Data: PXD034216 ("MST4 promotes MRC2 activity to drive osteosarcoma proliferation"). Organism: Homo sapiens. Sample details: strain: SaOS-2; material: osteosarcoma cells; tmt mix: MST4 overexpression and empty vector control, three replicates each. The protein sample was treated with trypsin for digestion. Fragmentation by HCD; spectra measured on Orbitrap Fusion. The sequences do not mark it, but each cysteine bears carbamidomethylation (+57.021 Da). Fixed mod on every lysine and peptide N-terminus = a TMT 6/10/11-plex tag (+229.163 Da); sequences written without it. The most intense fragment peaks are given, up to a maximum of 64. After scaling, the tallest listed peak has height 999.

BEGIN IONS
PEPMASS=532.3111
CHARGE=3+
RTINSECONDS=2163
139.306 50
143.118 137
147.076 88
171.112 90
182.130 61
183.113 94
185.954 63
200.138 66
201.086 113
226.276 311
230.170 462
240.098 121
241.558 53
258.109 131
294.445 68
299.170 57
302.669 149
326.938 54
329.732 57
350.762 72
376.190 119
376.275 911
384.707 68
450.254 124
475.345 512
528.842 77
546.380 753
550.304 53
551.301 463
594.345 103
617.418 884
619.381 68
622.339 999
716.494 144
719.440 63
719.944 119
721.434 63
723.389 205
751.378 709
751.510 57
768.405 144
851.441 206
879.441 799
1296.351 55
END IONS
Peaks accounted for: 143.12 = internal VA-CO; 171.11 = internal VA; 201.09 = internal AE; 230.17 = intact tag; 240.10 = internal EQ-H2O; 258.11 = internal EQ; 299.17 = internal QVA; 376.28 = y1; 450.25 = b2; 475.35 = y2; 546.38 = y3; 551.30 = b3; 594.35 = a4; 617.42 = y4; 622.34 = b4; 723.39 = a5; 751.38 = b5; 851.44 = a6; 879.44 = b6
Best hit: GYTAEQVAAVK
Probability: 0.99
Also possible: none in contention
Modifications: only the fixed ones; Molecular formula: C66[13C]8H121N15[15N]2O21; Theoretical neutral mass: 1593.9132 Da; Intensity explained: 78%; Backbone bonds with an ion: 9 of 10; Protein's organism: Homo sapiens; Observed mass: 1593.911 Da